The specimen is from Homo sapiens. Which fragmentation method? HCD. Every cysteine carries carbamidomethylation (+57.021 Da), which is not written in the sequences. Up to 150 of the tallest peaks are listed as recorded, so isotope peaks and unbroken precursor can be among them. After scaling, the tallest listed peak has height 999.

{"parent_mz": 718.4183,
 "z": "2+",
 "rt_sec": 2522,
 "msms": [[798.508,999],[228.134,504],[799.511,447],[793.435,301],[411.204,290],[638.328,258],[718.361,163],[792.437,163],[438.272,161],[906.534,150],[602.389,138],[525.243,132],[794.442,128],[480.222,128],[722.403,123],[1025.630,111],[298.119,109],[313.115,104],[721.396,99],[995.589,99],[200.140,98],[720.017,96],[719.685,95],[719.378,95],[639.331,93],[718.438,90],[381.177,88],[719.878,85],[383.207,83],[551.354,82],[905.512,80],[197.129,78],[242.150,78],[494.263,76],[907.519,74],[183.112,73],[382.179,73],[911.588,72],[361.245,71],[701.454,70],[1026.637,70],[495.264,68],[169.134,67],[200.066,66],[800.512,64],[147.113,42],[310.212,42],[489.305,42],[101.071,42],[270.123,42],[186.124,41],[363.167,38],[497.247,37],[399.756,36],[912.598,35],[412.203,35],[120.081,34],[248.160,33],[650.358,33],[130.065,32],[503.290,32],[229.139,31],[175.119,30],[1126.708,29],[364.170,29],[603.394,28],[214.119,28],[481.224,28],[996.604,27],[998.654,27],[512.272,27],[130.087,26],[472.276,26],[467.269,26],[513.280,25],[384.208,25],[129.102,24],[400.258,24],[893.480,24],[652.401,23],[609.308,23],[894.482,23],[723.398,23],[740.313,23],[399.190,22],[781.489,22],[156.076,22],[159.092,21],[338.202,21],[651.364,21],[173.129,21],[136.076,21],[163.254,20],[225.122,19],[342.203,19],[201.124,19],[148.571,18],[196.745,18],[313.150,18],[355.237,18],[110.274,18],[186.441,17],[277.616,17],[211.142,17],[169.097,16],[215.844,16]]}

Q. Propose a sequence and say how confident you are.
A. (-17.03)-QWINLPVLQLTK - 0.99

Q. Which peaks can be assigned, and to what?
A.
101.071: immonium Q
129.102: y1-H2O
130.087: y1-NH3
147.113: y1
159.092: immonium W
169.134: int(PV-CO)
197.129: int(PV)
200.140: int(IN-CO)
211.142: int(LP)
228.134: int(IN)
229.139: int(IN) 13C
242.150: int(LQ)
248.160: y2
270.123: a2
298.119: b2
310.212: int(LPV)
361.245: y3
383.207: a3
384.208: a3 13C
399.756: y7 2+
400.258: y7 2+ 13C
411.204: b3
412.203: b3 13C
438.272: int(INLP)
472.276: y4-NH3
489.305: y4
497.247: a4
525.243: b4
551.354: int(PVLQL)
602.389: y5
603.394: y5 13C
638.328: b5
639.331: b5 13C
652.401: int(PVLQLT)
701.454: y6
781.489: y7-NH3
798.508: y7
799.511: y7 13C
800.512: y7 13C2
911.588: y8
912.598: y8 13C
1025.630: y9
1026.637: y9 13C

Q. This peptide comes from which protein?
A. Aladin (AAAS, Q9NRG9), residues 41 to 52.